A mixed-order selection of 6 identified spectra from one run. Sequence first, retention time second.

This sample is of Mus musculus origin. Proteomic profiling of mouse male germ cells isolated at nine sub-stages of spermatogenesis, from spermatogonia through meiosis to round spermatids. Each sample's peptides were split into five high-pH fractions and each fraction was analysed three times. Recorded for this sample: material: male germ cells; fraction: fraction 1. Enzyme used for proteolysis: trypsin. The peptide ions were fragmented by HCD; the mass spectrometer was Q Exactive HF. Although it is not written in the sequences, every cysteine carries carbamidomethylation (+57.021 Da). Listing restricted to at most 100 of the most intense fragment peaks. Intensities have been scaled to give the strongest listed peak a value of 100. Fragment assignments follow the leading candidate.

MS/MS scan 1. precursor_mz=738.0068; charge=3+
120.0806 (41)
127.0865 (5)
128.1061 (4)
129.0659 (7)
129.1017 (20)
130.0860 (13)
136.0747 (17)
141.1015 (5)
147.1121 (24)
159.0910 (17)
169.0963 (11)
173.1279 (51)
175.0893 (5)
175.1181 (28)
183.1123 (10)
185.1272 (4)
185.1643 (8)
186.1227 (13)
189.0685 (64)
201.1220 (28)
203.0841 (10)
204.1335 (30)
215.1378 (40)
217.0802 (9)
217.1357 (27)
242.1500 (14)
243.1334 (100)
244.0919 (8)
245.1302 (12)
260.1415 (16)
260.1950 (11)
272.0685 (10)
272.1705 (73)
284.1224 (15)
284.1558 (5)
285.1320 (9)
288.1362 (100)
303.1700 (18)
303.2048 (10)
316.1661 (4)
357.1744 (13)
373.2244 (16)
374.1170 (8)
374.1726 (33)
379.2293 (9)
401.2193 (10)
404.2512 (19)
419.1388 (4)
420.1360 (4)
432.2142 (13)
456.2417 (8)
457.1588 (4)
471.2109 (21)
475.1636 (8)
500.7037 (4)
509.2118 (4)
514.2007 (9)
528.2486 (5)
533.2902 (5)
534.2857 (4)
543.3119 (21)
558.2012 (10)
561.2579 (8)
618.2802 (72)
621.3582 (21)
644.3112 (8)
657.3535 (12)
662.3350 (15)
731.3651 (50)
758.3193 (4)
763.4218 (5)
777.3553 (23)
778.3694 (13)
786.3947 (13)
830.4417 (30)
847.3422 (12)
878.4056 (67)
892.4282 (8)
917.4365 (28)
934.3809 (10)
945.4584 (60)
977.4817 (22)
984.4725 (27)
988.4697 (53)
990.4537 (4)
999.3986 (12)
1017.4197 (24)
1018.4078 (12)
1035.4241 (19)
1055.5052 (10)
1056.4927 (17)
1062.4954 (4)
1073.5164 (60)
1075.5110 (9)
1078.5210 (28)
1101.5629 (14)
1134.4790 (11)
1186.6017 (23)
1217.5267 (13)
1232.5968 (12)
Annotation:
120.0806 → Imm-F
129.1017 → y1-H2O
130.0860 → y1-NH3
147.1121 → y1
159.0910 → Imm-W
186.1227 → y2-H2O
204.1335 → y2
303.2048 → y3
374.1170 → int. DEE
404.2512 → y4
471.2109 → b3
475.1636 → int. TDEE
509.2118 → b8-H2O++
514.2007 → int. HFND
533.2902 → y5
618.2802 → b4
662.3350 → y6
777.3553 → y7
847.3422 → b6
878.4056 → y8
934.3809 → b7
977.4817 → y9
1017.4197 → b8-H2O
1018.4078 → b8-NH3
1035.4241 → b8
1078.5210 → y10
1217.5267 → b10-H2O
Best match: WFHFNDSTVTVTDEETVGK
Match confidence: firm
Could also be: none found
Likely interfering peptide: MGVIQDVLGEEQR [z=2] - y1 175.1181, b2 189.0685, b3 288.1362, b4 401.2193, y4 561.2579, y6 731.3651, y8 945.4584, y9 1073.5164, y10 1186.6017
Retention time: 67.1 min

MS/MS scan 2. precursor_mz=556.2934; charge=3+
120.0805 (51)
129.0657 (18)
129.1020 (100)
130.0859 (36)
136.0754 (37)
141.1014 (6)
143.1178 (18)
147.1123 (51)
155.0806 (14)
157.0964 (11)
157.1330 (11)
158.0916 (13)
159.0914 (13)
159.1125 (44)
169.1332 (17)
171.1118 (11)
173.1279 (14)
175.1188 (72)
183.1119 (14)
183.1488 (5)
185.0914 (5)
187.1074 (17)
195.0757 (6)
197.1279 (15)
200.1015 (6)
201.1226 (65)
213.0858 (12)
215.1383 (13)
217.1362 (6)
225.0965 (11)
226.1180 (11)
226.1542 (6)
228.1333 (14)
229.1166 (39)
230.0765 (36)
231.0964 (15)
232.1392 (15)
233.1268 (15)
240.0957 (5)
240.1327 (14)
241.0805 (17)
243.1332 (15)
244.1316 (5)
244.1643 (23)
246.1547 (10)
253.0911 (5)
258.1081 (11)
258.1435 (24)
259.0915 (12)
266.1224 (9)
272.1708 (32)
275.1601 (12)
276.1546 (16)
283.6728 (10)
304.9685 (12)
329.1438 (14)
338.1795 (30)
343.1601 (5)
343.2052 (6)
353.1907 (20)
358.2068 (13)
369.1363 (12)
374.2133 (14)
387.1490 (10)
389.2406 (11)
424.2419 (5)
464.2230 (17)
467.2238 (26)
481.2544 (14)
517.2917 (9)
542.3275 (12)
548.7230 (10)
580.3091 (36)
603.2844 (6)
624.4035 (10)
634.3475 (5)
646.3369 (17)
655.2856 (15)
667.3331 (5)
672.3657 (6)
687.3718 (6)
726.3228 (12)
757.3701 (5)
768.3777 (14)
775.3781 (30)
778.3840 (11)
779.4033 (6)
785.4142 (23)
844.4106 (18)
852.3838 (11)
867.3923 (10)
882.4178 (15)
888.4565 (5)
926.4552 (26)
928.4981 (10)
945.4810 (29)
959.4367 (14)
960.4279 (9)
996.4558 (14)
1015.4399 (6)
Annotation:
129.1020 → y1-H2O
130.0859 → y1-NH3
147.1123 → y1
258.1435 → y2-H2O
276.1546 → y2
353.1907 → b3
389.2406 → y3
464.2230 → b4-NH3
481.2544 → b4
517.2917 → y4
646.3369 → y5
687.3718 → b12-H2O++
757.3701 → y6-H2O
775.3781 → y6
779.4033 → b7
888.4565 → y7
945.4810 → y8
Best match: KSHQIQGLEEQIEK
Match confidence: firm
Could also be: none found
Likely interfering peptide: RVSISEGDDKIEYR [z=3] - y1 175.1188, y2 338.1795, b3 343.2052, y3 467.2238, y4 580.3091, b6 672.3657, b8 844.4106, b9 959.4367
Retention time: 31.9 min

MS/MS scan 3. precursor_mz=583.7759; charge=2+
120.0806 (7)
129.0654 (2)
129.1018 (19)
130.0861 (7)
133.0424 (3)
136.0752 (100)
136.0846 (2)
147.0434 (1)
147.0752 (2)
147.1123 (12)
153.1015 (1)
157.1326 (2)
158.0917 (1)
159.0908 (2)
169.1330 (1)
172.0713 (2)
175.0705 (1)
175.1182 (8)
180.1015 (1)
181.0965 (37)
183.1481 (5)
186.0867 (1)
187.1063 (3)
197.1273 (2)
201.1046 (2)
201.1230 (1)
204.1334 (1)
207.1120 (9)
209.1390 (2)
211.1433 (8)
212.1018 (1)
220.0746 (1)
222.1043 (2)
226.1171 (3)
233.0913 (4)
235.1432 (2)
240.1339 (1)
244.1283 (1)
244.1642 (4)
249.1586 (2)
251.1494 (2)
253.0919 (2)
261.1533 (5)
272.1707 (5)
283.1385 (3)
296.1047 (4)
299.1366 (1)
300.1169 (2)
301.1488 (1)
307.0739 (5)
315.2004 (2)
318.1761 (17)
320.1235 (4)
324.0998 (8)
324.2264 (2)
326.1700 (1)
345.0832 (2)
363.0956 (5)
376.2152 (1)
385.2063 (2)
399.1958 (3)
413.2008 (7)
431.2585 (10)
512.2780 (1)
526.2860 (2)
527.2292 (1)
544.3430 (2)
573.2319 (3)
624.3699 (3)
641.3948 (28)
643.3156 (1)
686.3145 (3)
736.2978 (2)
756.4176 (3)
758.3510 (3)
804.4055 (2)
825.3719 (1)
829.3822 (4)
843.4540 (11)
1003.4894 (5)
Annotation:
129.1018 → y1-H2O
130.0861 → y1-NH3
133.0424 → Imm-C(cam)
136.0752 → Imm-Y
147.1123 → y1
172.0713 → int. GN
183.1481 → int. PL-CO
211.1433 → int. PL
244.1283 → y2-NH3
261.1533 → y2
296.1047 → a2
300.1169 → int. SDP
301.1488 → y3-NH3
318.1761 → y3
324.0998 → b2
324.2264 → int. PLI
326.1700 → int. DPL
345.0832 → int. CSD-H2O
363.0956 → int. CSD
413.2008 → int. SDPL
431.2585 → y4
544.3430 → y5
624.3699 → y6-NH3
641.3948 → y6
736.2978 → b6
756.4176 → y7
843.4540 → y8
1003.4894 → y9
Best match: YCSDPLIGNK
Match confidence: firm
Could also be: none found
Retention time: 35.5 min

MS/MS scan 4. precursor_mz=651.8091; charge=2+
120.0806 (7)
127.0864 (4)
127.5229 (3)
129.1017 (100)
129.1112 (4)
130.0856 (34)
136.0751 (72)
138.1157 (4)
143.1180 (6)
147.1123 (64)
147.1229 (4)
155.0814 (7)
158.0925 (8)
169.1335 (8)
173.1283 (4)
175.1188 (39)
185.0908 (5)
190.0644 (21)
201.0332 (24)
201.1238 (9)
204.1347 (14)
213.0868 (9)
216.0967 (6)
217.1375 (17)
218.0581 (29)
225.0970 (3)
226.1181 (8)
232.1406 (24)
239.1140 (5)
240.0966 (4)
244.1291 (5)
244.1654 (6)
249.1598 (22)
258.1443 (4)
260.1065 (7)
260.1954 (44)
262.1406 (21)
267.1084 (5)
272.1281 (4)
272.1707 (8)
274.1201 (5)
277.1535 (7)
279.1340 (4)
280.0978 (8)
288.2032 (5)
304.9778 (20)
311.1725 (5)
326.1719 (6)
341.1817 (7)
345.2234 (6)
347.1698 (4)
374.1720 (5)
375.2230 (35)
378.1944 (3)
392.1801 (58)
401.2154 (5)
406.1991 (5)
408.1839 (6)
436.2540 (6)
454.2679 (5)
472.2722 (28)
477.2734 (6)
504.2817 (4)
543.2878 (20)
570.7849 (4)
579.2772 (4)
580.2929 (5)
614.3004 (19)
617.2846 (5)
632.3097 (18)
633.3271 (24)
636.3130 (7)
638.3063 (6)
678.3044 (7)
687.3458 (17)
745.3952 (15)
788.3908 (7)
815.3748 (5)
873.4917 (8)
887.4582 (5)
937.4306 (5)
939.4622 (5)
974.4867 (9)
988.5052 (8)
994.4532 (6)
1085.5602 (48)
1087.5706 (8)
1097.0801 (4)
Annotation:
129.1017 → y1-H2O
130.0856 → y1-NH3
147.1123 → y1
190.0644 → a2
218.0581 → b2
244.1291 → y2-H2O
262.1406 → y2
326.1719 → int. PLD
341.1817 → int. PDK
375.2230 → y3
454.2679 → y4-H2O
472.2722 → y4
543.2878 → y9++
614.3004 → y5-H2O
632.3097 → y5
745.3952 → y6
873.4917 → y7
988.5052 → y8
1085.5602 → y9
Best match: GCPDKLCPLDK
Match confidence: firm
Could also be: none found
Retention time: 27.1 min

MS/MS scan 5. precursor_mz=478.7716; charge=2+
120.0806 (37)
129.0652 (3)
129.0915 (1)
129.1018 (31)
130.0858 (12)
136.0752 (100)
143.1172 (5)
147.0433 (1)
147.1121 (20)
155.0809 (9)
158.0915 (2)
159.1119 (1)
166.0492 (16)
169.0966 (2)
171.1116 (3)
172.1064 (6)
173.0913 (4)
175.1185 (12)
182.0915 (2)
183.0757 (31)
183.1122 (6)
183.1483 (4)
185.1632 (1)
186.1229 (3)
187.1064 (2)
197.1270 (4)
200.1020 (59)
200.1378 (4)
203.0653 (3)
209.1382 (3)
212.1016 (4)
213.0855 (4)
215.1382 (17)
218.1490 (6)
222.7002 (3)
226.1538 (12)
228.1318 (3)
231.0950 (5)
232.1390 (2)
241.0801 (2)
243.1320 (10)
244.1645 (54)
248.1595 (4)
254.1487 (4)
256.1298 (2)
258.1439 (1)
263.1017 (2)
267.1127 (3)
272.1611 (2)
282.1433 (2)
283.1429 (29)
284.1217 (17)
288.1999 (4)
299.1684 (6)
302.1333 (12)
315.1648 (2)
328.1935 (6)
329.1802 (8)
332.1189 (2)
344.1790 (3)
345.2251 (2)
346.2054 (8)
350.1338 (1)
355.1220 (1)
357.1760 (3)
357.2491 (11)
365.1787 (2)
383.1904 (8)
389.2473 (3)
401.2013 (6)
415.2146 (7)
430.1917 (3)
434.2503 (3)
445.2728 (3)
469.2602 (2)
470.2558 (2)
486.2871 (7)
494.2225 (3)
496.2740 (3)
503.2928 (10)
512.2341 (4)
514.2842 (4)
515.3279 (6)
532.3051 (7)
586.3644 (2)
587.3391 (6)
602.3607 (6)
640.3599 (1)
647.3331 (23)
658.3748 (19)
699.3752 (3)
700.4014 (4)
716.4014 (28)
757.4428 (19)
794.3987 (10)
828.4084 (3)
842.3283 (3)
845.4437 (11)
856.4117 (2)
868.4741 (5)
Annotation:
129.1018 → y1-H2O
130.0858 → y1-NH3
147.1121 → y1
172.1064 → a2
182.0915 → b2-H2O
183.0757 → b2-NH3
200.1020 → b2
226.1538 → y2-H2O
244.1645 → y2
254.1487 → int. VAT-H2O
272.1611 → int. VAT
282.1433 → b3-NH3
284.1217 → int. ATE-H2O
299.1684 → b3
302.1333 → int. ATE
344.1790 → int. TEL
357.2491 → y3
401.2013 → int. VATE
415.2146 → int. ATEL
434.2503 → y8-H2O++
469.2602 → y4-NH3
470.2558 → precursor-NH3++
486.2871 → y4
587.3391 → y5
640.3599 → y6-H2O
658.3748 → y6
757.4428 → y7
868.4741 → y8-NH3
Best match: AQVATELPK
Match confidence: firm
Could also be: none found
Likely interfering peptide: YFDSVQAK [z=2] - y2 218.1490, y3 346.2054, y4 445.2728, y5 532.3051, y6 647.3331, y7 794.3987
Retention time: 27.7 min

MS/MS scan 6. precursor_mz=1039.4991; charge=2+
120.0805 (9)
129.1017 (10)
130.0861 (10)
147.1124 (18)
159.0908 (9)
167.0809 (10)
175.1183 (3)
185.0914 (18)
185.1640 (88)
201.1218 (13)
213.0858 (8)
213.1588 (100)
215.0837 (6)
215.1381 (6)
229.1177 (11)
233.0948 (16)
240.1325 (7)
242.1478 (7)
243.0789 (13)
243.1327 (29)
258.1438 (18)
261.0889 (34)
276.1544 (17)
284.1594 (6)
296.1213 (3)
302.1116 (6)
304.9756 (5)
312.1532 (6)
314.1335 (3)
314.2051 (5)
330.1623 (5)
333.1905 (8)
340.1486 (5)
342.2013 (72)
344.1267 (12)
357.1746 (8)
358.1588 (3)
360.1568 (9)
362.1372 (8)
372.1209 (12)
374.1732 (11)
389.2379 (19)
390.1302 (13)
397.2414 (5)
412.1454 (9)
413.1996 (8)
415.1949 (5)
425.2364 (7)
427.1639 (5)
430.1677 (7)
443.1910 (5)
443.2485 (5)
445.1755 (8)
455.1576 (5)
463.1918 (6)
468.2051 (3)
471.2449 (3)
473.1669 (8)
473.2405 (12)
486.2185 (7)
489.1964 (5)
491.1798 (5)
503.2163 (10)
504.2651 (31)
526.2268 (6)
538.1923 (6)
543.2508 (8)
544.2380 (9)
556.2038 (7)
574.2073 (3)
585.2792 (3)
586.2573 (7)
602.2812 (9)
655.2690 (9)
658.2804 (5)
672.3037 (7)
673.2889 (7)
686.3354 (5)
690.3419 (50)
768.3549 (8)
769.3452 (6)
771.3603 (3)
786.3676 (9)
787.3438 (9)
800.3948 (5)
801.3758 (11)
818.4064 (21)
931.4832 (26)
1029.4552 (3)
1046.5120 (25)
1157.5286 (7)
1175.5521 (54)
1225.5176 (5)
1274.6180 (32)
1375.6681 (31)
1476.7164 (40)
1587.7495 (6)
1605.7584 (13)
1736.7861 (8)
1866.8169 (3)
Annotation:
129.1017 → y1-H2O
130.0861 → y1-NH3
147.1124 → y1
159.0908 → Imm-W
185.1640 → a2
201.1218 → int. TV
213.1588 → b2
215.1381 → int. LE-CO
229.1177 → int. VE
233.0948 → int. EM-CO
242.1478 → int. LQ
243.0789 → int. EM-H2O
243.1327 → int. LE
258.1438 → y2-H2O
261.0889 → int. EM
276.1544 → y2
302.1116 → int. WD
312.1532 → int. TVE-H2O
314.2051 → a3
330.1623 → int. TVE
340.1486 → int. EDL-H2O
342.2013 → b3
344.1267 → int. MET-H2O
357.1746 → int. DLQ
358.1588 → int. EDL
362.1372 → int. MET
372.1209 → int. EME-H2O
374.1732 → int. LEM
389.2379 → y3
390.1302 → int. EME
415.1949 → int. WDI
430.1677 → int. QWD
473.2405 → b4
486.2185 → int. EDLQ
491.1798 → int. EMET
503.2163 → int. LEME
504.2651 → y4
543.2508 → int. DLQW
544.2380 → int. WDIE
602.2812 → b5
690.3419 → y5
786.3676 → b7-H2O
800.3948 → y6-H2O
801.3758 → y6-NH3
818.4064 → y6
931.4832 → y7
1046.5120 → y8
1175.5521 → y9
1274.6180 → y10
1375.6681 → y11
1476.7164 → y12
1587.7495 → y13-H2O
1605.7584 → y13
1736.7861 → y14
Best match: VLEMETTVEDLQWDIEK
Match confidence: firm
Could also be: none found
Retention time: 81.1 min